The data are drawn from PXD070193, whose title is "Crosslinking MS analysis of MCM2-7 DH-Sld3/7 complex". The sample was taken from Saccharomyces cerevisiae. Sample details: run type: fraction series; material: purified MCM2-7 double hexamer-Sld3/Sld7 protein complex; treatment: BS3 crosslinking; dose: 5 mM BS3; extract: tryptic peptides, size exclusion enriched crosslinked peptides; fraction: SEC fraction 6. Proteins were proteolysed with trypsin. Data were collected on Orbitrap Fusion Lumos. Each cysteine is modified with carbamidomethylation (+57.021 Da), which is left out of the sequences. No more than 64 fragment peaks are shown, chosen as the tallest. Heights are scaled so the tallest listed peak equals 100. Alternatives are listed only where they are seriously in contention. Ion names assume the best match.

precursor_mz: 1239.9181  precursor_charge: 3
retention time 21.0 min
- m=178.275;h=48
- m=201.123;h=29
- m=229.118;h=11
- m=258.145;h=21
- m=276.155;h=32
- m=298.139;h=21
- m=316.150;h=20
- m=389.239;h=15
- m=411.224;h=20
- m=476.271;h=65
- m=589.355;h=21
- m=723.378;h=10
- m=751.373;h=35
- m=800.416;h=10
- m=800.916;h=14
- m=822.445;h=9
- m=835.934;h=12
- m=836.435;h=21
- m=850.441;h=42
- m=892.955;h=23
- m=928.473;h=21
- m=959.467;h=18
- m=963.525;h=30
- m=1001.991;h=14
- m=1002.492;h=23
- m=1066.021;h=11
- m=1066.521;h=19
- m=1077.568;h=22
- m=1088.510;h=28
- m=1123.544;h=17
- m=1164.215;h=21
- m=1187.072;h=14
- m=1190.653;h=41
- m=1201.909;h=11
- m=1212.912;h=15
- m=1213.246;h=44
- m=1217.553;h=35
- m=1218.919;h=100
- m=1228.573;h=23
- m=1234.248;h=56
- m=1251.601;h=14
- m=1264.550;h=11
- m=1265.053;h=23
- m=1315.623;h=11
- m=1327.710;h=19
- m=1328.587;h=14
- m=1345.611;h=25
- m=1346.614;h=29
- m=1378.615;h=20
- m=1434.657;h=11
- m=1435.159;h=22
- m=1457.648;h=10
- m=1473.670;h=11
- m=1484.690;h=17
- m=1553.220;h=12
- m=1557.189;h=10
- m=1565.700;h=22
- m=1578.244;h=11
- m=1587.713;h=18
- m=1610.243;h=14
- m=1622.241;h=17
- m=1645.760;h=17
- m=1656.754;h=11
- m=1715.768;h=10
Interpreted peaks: 276.155 is y2, 389.239 is y3, 476.271 is y4, 589.355 is y5, 959.467 is y9, 1088.510 is y10, 1217.553 is y11, 1345.611 is y12, 1473.670 is y13, 1587.713 is y14, 1715.768 is y15, 1264.550 is y23^2, 1434.657 is y26^2, 229.118 is b2, 316.150 is b3, 751.373 is b7, 850.441 is b8, 963.525 is b9, 1077.568 is b10, 1190.653 is b11, 1327.710 is b12, 800.416 is b15^2, 835.934 is b16^2, 892.955 is b17^2, 928.473 is b18^2, 1001.991 is b19^2, 1066.021 is b20^2, 1187.072 is b22^2, 1315.623 is b24^2, 258.145 is y2-H2O, 1328.587 is y12-NH3, 298.139 is b3-H2O, 411.224 is b4-H2O, 1656.754 is b31-NH3^2, 201.123 is a2, 723.378 is a7, 822.445 is a8, 1234.248 is precursor-NH3^3, 800.916 is b15^2 M+1, 836.435 is b16^2 M+1, 1002.492 is b19^2 M+1, 1066.521 is b20^2 M+1, 1265.053 is y23^2 M+1, 1346.614 is y12 M+1, 1435.159 is y26^2 M+1
Ranked matches:
1. DISIANHVINIHTGNANAM[Oxidation]QNQQEEN[Ammonia-loss]GSEISIEK: likely
Neutral mass: 3716.732 Da